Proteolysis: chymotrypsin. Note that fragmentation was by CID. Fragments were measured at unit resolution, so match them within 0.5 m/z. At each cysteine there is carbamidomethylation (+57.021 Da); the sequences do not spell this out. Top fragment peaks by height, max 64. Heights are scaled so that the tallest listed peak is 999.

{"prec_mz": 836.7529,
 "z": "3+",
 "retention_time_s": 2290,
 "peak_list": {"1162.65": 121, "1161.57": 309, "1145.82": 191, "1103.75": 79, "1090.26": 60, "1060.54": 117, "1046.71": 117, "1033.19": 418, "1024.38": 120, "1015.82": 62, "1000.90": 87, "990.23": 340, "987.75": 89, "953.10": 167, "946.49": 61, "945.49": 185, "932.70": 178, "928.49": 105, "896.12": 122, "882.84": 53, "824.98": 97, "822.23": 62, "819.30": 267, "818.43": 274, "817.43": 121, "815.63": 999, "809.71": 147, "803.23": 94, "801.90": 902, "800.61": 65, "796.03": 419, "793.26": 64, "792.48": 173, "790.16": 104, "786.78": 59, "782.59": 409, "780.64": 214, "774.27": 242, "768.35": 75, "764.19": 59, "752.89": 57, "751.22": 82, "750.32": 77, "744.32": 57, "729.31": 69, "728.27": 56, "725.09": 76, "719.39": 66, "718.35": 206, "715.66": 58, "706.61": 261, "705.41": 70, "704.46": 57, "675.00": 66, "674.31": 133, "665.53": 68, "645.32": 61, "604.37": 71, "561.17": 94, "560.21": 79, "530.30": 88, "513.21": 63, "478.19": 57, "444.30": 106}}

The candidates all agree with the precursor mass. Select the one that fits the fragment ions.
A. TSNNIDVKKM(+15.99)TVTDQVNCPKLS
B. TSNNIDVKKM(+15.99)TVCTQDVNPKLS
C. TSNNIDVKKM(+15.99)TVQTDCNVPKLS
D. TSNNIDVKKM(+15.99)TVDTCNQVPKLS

The answer is A. The counts of b and y ions that match are 24 for A, 15 for B, 16 for C and 17 for D.

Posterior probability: 99%
Peaks accounted for: 801.90 b21 3+, 1033.19 b18 2+, 782.59 b14 2+, 990.23 y17 2+, 1161.57 y10, 718.35 y6, 1145.82 b20 2+, 945.49 y8, 932.70 y16 2+, 953.10 b17 2+, 674.31 b12 2+, 896.12 b16 2+, 1162.65 y10 isotope, 817.43 y7, 1046.71 y18 2+, 1060.54 y9, 444.30 y4, 928.49 y8-NH3, 803.23 y21 3+, 530.30 b5, 1103.75 y19 2+, 725.09 b13 2+, 604.37 y5, 719.39 y6 isotope, 513.21 b5-NH3, 946.49 y8 isotope, 645.32 b6, 744.32 b7